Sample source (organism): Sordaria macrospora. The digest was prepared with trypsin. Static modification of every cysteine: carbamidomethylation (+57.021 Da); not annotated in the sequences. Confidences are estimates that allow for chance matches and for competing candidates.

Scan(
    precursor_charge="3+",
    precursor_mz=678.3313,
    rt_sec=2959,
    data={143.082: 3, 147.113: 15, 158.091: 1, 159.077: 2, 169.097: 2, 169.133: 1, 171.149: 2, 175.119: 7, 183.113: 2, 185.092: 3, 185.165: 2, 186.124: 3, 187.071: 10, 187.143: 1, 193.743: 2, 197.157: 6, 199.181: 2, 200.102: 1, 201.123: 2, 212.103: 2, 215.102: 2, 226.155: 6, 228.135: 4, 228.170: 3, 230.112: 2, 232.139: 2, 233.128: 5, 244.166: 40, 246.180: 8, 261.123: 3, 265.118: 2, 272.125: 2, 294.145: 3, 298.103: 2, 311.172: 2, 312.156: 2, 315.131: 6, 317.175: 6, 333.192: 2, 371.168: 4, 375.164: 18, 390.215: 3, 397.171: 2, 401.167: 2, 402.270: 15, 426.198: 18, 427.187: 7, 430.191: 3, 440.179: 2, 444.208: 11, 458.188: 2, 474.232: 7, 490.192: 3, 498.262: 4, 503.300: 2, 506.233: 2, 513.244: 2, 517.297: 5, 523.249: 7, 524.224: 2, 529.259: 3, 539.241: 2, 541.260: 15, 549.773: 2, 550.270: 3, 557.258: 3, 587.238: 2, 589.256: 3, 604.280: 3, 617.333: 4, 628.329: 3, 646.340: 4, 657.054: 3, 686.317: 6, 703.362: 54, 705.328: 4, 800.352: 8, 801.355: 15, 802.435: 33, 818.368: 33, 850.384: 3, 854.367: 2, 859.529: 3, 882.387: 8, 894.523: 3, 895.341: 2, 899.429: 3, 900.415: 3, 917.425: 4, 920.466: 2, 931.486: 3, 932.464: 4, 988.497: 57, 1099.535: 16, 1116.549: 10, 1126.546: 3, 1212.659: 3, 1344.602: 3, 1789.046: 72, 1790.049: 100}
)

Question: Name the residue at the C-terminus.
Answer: Lysine, written K.

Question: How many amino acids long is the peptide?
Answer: Residue count: 19.

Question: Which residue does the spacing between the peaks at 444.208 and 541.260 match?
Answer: A gap of 97.052 fits proline (P), residue mass 97.053.

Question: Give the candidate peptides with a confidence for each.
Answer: QTVDPYNVQGEVGEDGVVK - 0.99

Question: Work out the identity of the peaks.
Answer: [(147.113, "y1"), (159.077, "GE-CO internal"), (183.113, "TV-H2O internal"), (187.071, "GE internal"), (201.123, "TV internal"), (212.103, "b2-H2O"), (215.102, "VD internal"), (228.135, "VQ internal"), (228.170, "y2-H2O"), (230.112, "b2"), (233.128, "PY-CO internal"), (246.180, "y2"), (261.123, "PY internal"), (272.125, "DGV internal"), (311.172, "b3-H2O"), (312.156, "b3-NH3"), (315.131, "QGE internal"), (375.164, "PYN internal"), (401.167, "VGED internal"), (402.270, "y4"), (426.198, "b4-H2O"), (427.187, "b4-NH3"), (444.208, "b4"), (474.232, "PYNV internal"), (490.192, "DPYN internal"), (517.297, "y5"), (523.249, "b5-H2O"), (541.260, "b5"), (549.773, "y11-H2O++"), (550.270, "y11-NH3++"), (628.329, "y6-H2O"), (646.340, "y6"), (686.317, "b6-H2O"), (703.362, "y7"), (800.352, "b7-H2O"), (802.435, "y8"), (818.368, "b7"), (899.429, "b8-H2O"), (900.415, "b8-NH3"), (917.425, "b8"), (988.497, "y10"), (1099.535, "y11-NH3"), (1116.549, "y11")]

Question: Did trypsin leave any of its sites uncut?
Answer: No, none.